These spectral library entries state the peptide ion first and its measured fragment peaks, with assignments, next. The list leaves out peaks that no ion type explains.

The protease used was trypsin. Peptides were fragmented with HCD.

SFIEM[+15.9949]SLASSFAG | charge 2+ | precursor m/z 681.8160
102.054[4%] = imm. E
120.080[100%] = imm. F
147.075[31%] = y2
191.117[6%] = int FA-CO
201.122[11%] = int SL
207.112[33%] = a2
219.112[15%] = int FA
235.107[45%] = b2
294.146[10%] = y3
624.271[9%] = b5
693.300[12%] = b6-H2O
711.299[16%] = b6
806.378[15%] = b7-H2O
824.389[26%] = b7
877.407[20%] = b8-H2O
895.423[30%] = b8
1051.467[11%] = b10-H2O
ID confidence: 99%